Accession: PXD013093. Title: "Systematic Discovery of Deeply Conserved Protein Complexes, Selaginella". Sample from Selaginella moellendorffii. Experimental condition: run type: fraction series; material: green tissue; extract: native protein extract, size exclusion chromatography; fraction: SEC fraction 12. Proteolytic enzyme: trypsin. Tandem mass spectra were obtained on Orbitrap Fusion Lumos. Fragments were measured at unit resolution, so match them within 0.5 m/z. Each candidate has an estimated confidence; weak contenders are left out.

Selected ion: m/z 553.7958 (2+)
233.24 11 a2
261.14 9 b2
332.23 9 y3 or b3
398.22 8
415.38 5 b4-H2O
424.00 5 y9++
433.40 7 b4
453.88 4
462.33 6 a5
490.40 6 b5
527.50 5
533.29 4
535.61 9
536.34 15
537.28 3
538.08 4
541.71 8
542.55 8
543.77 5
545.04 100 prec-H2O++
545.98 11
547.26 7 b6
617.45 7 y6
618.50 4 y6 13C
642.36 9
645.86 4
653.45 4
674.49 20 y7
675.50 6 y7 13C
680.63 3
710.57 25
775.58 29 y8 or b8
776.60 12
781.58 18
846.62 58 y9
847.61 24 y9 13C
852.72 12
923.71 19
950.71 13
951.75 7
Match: FLATGGDINAK - near certain, 99%
Modified residues: none; Molecular formula: C49H79N13O16; Calculated mass: 1105.5768 Da; Precursor mass error: +0.2 ppm; Matched intensity: 60%; Bonds covered: 4 of 10; Measured neutral mass: 1105.577 Da